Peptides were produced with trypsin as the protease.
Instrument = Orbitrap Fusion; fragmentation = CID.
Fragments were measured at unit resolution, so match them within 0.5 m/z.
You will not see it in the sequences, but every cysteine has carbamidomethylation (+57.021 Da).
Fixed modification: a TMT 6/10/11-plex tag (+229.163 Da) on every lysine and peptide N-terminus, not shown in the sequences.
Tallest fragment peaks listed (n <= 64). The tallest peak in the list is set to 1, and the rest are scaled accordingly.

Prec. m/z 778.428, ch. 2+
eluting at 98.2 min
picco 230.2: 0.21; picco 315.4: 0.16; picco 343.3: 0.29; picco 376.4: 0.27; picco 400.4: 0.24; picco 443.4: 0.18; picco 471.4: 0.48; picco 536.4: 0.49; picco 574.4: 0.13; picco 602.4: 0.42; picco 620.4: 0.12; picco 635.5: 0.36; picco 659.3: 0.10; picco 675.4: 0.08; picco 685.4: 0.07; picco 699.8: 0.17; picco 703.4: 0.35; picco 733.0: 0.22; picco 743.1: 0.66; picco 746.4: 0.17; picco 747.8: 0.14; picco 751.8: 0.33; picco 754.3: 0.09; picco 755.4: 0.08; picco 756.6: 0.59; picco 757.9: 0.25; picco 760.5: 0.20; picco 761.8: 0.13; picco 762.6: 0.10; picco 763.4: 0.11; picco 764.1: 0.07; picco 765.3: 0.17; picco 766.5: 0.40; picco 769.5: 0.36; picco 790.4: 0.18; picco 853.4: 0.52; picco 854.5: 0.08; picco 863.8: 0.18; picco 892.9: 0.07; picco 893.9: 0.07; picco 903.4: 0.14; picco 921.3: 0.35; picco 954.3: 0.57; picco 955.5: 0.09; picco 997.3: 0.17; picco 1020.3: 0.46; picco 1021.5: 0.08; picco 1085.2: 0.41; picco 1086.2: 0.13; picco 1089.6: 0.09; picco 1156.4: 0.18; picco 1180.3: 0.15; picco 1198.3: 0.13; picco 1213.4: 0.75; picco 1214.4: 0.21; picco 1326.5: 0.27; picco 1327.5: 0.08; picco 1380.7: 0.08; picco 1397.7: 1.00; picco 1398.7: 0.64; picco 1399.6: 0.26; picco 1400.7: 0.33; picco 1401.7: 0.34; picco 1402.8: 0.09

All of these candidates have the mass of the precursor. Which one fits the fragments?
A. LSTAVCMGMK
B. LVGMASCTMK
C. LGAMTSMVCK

C, which is LGAMTSMVCK.

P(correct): 99%
What each peak is: y1 = 376.4 | y2 = 536.4 | y3 = 635.5 | y4 = 766.5 | y5 = 853.4 | y6 = 954.3 | y8 = 1156.4 | y9 = 1213.4 | b1 = 343.3 | b2 = 400.4 | b3 = 471.4 | b4 = 602.4 | b5 = 703.4 | b6 = 790.4 | b7 = 921.3 | b8 = 1020.3 | b5-H2O = 685.4 | b7-H2O = 903.4 | a1 = 315.4 | a3 = 443.4 | a4 = 574.4 | a5 = 675.4 | parent-H2O++ = 769.5 | y5 isotope = 854.5 | y6 isotope = 955.5 | b8 isotope = 1021.5 | y9 isotope = 1214.4